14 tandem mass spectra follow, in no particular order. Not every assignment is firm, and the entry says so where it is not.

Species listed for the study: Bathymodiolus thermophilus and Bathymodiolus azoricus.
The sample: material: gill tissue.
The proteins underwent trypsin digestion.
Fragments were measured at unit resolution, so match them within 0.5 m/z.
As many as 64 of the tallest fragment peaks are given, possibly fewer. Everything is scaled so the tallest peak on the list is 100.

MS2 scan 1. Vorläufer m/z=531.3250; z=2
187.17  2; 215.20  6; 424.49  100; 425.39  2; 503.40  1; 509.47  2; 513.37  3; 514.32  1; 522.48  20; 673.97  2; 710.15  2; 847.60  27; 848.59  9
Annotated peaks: y7 = 847.60 | y7^2 = 424.49 | b2 +LT = 215.20 | a2 = 187.17 | parent-H2O^2 = 522.48 | y7 isotope = 848.59
Proposed peptides:
1. LTPLVFIMK - leaning, 65%

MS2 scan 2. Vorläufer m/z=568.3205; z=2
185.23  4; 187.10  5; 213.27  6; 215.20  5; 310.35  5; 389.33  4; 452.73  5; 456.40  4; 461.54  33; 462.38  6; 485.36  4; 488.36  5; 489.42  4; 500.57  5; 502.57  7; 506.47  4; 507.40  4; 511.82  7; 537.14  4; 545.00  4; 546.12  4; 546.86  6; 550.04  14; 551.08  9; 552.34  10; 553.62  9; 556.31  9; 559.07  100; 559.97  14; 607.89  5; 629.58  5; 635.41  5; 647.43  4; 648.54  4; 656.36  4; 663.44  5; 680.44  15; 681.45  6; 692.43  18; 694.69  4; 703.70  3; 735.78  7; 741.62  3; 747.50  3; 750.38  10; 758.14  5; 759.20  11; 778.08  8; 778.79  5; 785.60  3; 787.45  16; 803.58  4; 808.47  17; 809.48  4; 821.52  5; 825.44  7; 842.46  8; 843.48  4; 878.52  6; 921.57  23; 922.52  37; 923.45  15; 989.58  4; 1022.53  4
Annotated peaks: y3 +IEK = 389.33 | y4 +Y = 552.34 | y5 +Q = 680.44 | y6 +Q = 808.47 | y7 +L = 921.57 | y7^2 = 461.54 | y8 +T = 1022.53 | b2 +LT = 215.20 | b4 +LQ = 456.40 | b6 +QY = 747.50 | b8 +IE = 989.58 | y5-NH3 = 663.44 | b3-H2O = 310.35 | b7-H2O = 842.46 | a2 = 187.10 | a5 = 556.31 | parent-H2O^2 = 559.07 | y5 isotope = 681.45 | y6 isotope = 809.48
Proposed peptides:
1. LTLQQYIEK - fairly confident, 95%
Calculated mass: 1134.6285 Da

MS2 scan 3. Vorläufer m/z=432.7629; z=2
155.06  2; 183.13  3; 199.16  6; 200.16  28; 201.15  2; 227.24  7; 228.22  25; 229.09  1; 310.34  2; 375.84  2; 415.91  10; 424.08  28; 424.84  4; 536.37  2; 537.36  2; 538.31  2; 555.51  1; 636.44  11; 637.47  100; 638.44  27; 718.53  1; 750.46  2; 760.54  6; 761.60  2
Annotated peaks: y2 +YK = 310.34 | y4 +LL = 536.37 | y5 +T = 637.47 | y6 +I = 750.46 | b2 +NI = 228.22 | b5 +TLL = 555.51 | b6 +Y = 718.53 | a2 = 200.16 | parent-H2O^2 = 424.08 | y5 isotope = 638.44
Proposed peptides:
1. NITLLYK - fairly confident, 85%
Calculated mass: 863.5117 Da

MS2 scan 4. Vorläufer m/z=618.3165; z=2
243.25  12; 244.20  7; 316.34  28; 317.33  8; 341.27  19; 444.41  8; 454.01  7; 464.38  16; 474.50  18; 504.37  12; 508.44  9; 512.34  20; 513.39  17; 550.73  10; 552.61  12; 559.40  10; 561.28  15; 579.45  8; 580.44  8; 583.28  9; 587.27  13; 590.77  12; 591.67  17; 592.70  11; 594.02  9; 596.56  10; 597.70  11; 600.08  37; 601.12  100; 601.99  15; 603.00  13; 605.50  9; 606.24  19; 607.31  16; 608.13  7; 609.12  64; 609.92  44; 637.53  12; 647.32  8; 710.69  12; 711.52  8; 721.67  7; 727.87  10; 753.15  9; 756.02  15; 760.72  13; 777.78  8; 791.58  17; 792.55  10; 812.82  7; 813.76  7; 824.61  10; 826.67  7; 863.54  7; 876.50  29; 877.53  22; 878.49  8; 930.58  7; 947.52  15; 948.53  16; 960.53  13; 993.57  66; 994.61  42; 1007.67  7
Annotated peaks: y4 = 444.41 | y5 +F = 591.67 | y7 +AE = 791.58 | y9 +DS = 993.57 | b2 +NQ = 243.25 | b3-NH3 = 341.27 | parent-H2O^2 = 609.12 | y7 isotope = 792.55 | y9 isotope = 994.61
Proposed peptides:
1. NQDSAEFLLAK - leaning, 65%

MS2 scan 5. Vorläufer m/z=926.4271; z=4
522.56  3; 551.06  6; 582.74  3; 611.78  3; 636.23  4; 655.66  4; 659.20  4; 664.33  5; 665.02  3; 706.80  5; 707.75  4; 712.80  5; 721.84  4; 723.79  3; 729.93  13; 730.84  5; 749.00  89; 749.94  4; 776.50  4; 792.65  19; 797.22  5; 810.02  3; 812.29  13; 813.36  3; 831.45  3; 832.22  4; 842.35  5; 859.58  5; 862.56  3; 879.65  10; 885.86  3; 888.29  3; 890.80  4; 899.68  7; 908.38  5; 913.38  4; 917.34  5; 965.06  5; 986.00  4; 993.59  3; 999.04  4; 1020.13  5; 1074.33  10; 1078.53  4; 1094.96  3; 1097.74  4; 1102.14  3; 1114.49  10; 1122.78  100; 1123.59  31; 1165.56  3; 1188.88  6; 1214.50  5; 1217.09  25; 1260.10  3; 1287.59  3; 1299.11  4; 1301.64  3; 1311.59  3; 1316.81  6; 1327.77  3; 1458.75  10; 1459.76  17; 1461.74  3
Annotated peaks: none made
Proposed peptides: unidentified

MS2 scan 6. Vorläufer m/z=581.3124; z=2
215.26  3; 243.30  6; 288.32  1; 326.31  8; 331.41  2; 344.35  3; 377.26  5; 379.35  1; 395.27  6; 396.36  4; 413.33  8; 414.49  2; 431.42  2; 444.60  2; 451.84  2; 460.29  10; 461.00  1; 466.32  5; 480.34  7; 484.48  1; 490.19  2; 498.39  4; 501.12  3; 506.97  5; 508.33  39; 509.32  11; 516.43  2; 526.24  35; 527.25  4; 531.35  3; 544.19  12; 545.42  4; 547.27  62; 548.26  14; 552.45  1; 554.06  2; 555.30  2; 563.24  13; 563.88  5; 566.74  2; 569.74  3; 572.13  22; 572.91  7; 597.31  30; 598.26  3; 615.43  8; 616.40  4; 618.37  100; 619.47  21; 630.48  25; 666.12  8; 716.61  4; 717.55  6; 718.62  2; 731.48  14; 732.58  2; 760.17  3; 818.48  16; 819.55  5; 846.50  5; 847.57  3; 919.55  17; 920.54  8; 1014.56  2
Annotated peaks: none made
Proposed peptides: no confident match

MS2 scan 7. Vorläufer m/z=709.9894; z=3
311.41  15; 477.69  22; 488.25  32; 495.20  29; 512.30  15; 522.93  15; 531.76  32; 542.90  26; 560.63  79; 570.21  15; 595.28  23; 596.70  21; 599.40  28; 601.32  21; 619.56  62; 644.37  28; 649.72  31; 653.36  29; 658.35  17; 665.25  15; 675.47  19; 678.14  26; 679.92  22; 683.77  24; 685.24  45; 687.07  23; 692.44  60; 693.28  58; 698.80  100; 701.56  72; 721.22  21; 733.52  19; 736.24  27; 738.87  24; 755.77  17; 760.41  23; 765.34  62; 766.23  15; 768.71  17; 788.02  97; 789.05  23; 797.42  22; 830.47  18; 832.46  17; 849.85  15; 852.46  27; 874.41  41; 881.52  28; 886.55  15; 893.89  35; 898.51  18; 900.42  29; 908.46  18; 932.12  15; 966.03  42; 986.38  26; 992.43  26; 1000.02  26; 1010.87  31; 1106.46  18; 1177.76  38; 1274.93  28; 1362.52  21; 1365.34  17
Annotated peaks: y5 = 653.36 | y7 +DL = 881.52 | y11^2 = 685.24 | y14^2 +SEL = 849.85 | b7 = 760.41 | b8 +N = 874.41 | b9^2 +N = 495.20 | b10^2 +M = 560.63 | b12 +QD = 1362.52 | b14^2 +LV = 788.02 | b15^2 +E = 852.46 | y8-NH3 = 992.43
Proposed peptides:
1. TSQNSELNNMQDLVEDYK - leaning, 75%

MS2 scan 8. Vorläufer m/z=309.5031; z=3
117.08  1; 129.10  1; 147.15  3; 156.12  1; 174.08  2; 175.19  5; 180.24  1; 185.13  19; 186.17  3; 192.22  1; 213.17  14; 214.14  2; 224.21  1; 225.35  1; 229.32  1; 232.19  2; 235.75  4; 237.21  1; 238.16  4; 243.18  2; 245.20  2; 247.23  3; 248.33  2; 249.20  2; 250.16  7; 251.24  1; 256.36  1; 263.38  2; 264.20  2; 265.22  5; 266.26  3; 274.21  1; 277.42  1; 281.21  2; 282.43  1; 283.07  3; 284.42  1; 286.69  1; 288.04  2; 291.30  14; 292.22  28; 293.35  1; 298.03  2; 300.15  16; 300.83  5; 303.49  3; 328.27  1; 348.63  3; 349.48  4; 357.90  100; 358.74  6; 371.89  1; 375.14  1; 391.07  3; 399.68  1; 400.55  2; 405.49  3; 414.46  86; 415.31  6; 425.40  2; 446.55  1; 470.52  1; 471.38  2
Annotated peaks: none made
Proposed peptides: no peptide assigned

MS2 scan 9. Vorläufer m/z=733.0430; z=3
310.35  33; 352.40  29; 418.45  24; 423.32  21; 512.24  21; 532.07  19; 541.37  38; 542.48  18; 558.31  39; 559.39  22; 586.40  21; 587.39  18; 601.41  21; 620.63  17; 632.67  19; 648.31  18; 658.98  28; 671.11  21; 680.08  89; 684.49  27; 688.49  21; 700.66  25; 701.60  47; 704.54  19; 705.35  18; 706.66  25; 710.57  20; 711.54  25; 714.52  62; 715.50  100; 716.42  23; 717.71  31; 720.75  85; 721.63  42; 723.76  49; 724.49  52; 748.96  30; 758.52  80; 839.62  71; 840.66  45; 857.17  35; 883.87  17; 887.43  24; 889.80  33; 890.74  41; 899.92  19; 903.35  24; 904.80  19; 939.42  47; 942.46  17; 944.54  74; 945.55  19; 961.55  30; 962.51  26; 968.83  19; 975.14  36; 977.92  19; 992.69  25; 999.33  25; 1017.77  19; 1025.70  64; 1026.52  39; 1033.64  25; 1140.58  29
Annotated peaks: none made
Proposed peptides: no reliable match

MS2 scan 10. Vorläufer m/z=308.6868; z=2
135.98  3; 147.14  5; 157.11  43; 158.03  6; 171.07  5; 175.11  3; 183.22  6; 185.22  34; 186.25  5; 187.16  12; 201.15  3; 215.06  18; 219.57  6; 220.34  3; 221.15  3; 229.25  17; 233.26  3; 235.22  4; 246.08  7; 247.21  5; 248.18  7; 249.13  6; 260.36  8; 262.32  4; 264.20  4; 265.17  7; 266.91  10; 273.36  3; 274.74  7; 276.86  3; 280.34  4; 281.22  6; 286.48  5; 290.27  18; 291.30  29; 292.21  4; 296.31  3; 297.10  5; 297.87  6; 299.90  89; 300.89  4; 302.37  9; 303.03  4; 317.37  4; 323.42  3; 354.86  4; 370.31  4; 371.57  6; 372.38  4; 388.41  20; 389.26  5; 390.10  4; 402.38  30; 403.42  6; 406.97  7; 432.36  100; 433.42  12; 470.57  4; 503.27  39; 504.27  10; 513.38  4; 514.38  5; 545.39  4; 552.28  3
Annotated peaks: none made
Proposed peptides: unidentified

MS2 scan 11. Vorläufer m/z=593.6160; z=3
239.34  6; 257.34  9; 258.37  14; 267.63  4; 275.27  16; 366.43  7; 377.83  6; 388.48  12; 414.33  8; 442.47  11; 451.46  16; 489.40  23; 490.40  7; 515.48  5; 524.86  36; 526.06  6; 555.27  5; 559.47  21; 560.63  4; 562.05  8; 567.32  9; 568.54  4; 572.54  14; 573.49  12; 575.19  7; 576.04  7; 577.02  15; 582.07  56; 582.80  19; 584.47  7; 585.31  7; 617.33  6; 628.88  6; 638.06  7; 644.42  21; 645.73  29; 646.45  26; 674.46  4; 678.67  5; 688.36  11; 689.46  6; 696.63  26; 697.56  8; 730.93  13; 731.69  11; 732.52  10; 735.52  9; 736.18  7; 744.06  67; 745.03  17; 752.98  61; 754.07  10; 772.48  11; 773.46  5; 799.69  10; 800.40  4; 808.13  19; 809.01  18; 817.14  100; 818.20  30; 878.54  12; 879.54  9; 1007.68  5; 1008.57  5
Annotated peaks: none made
Proposed peptides: unknown

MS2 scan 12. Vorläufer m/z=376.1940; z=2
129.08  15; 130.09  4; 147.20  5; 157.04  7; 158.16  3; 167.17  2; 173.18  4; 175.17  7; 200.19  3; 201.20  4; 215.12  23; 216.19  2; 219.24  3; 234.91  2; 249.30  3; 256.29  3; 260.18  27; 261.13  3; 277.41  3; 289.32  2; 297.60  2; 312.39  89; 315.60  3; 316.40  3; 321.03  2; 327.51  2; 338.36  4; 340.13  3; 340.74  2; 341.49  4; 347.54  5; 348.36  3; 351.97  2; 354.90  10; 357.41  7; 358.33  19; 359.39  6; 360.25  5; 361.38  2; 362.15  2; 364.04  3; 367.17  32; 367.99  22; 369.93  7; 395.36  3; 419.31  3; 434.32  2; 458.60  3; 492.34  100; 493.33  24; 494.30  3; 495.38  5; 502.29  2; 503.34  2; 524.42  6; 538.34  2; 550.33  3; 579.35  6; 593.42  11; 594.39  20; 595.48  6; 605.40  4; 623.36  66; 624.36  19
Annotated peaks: y1 +K = 147.20 | y3 +TF = 395.36 | y4 +P = 492.34 | y5 +M = 623.36 | y5^2 = 312.39 | b2 +GA = 129.08 | b3 +M = 260.18 | parent-H2O^2 = 367.17 | y4 isotope = 493.33 | y5 isotope = 624.36
Proposed peptides:
1. GAMPTFK - leaning, 80%

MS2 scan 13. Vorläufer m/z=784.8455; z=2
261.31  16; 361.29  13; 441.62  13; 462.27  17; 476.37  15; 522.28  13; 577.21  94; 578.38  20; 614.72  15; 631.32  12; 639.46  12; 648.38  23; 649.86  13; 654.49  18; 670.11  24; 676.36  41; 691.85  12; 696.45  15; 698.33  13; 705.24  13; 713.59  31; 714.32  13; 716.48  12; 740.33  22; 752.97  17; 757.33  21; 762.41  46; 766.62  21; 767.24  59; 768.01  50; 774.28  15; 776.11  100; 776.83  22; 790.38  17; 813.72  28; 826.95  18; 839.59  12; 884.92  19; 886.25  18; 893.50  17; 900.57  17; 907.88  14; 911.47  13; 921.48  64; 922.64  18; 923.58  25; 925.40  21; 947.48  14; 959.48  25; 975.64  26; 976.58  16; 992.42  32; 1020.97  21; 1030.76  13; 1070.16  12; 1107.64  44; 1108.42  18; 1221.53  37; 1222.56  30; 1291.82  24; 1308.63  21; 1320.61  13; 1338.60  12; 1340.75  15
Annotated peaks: y3 +EGR = 361.29 | y4 +D = 476.37 | y5 +T = 577.21 | y6 +V = 676.36 | y7 +N = 790.38 | y8 +M = 921.48 | y9 +W = 1107.64 | y10 +N = 1221.53 | y11 +S = 1308.63 | b2 +M[Oxidation]L = 261.31 | b4 +SN = 462.27 | b5 +W = 648.38 | b7 +MN = 893.50 | b8 +V = 992.42 | b5-NH3 = 631.32 | b11-NH3 = 1320.61 | parent-H2O^2 = 776.11 | y5 isotope = 578.38 | y8 isotope = 922.64 | y10 isotope = 1222.56
Proposed peptides:
1. M[Oxidation]LSNWMNVTDEGR - confident, 99%
Calculated mass: 1567.6759 Da

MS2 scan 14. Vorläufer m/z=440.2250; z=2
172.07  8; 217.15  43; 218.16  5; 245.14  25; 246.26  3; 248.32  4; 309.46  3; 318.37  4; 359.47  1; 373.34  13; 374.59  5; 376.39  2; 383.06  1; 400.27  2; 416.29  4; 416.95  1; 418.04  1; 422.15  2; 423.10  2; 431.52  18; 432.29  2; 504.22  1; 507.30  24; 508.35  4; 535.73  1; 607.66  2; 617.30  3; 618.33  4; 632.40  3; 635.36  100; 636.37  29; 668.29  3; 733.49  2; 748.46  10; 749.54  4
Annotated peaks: y2 +TK = 248.32 | y3 +Q = 376.39 | y4 +M = 507.30 | y5 +Q = 635.36 | y5^2 = 318.37 | y6 +I = 748.46 | b2 +MI = 245.14 | b3 +Q = 373.34 | b4 +M = 504.22 | b5 +Q = 632.40 | b6 +T = 733.49 | y5-H2O = 617.30 | y5-NH3 = 618.33 | a2 = 217.15 | parent-H2O^2 = 431.52 | y4 isotope = 508.35 | y5 isotope = 636.37 | y6 isotope = 749.54
Proposed peptides:
1. MIQMQTK - confident, 99%
Calculated mass: 878.4354 Da